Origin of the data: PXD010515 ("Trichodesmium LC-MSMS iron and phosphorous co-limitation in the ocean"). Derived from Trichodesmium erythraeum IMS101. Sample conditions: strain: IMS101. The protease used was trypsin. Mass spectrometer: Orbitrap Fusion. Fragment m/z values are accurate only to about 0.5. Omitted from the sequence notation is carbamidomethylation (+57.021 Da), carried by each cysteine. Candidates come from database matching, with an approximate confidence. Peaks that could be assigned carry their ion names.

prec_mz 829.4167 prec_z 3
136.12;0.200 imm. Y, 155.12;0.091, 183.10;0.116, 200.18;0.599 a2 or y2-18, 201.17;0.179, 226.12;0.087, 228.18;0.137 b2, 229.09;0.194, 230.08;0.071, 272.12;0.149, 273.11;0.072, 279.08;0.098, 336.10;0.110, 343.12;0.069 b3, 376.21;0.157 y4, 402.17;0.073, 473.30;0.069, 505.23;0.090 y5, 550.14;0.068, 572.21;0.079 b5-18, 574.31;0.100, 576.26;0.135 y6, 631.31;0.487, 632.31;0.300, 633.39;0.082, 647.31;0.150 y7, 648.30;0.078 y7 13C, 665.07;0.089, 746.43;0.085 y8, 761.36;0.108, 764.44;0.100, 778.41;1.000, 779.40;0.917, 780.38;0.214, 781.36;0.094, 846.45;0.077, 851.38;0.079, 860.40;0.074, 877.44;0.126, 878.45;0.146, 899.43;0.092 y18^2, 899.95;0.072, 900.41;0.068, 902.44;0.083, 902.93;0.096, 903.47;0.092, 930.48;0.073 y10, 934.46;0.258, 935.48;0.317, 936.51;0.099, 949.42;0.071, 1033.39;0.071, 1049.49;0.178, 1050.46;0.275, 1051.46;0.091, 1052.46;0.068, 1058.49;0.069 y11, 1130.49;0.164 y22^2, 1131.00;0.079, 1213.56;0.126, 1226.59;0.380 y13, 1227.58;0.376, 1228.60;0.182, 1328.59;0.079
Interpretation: NIDCSVTGIYHPAQALVAAETGAK 0.99
Mods: only the fixed ones
Monoisotopic mass: 2485.2271 Da
Source protein: Transaldolase (Tery_0519, Q118V2)
Position in protein: 101-124
Observed mass: 2485.228 Da